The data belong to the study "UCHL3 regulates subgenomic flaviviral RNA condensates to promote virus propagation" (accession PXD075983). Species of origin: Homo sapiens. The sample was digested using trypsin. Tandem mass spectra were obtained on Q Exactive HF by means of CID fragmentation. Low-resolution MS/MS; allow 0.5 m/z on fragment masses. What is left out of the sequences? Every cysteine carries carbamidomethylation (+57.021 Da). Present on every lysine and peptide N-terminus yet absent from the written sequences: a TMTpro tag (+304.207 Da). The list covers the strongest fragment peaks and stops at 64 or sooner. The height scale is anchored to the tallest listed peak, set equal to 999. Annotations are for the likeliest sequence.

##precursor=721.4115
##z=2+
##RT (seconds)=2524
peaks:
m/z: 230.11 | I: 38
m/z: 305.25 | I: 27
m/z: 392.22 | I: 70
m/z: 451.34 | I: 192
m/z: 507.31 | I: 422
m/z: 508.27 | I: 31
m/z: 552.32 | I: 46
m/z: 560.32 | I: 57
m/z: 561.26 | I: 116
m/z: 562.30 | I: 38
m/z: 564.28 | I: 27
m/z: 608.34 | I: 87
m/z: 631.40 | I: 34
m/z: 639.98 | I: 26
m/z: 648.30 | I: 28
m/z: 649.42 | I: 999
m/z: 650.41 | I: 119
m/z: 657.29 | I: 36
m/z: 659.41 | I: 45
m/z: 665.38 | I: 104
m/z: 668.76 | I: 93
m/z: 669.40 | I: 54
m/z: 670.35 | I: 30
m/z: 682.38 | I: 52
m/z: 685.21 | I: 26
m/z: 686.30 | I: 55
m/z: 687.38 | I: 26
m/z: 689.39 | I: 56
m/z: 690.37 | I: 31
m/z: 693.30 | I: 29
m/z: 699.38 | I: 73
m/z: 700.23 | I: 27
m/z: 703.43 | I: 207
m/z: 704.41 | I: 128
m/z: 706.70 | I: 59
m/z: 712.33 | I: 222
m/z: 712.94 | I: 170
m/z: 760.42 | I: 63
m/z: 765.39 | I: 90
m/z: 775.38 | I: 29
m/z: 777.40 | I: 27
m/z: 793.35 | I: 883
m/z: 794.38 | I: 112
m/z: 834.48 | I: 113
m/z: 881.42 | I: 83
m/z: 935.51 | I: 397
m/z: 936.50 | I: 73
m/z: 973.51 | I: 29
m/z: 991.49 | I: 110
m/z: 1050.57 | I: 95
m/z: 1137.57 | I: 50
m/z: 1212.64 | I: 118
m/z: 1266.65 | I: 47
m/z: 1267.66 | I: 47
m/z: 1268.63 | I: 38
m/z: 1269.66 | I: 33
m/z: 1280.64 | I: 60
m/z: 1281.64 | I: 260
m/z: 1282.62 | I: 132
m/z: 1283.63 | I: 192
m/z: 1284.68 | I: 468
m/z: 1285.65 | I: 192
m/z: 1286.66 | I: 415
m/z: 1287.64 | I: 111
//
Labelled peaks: b1+ at 392.22, y1+ at 451.34, b2+ at 507.31, b2+ 13C at 508.27, y2+ at 552.32, b3+ at 608.34, y3-H2O+ at 631.40, b4-NH3+ at 648.30, y3+ at 649.42, y3+ 13C at 650.41, b4+ at 665.38, precursor-H2O++ at 712.33, y4-NH3+ at 760.42, a5+ at 765.39, b5-H2O+ at 775.38, y4+ at 777.40, b5+ at 793.35, b5+ 13C at 794.38, y5+ at 834.48, y6+ at 935.51, y6+ 13C at 936.50, b7-H2O+ at 973.51, b7+ at 991.49, y7+ at 1050.57
Suggested sequence: SDTGQPTK (confidence 99%)
Monoisotopic mass: 1440.8070 Da
Backbone bonds with an ion: 7 of 7
Species: Homo sapiens
Order not shown by the fragments: none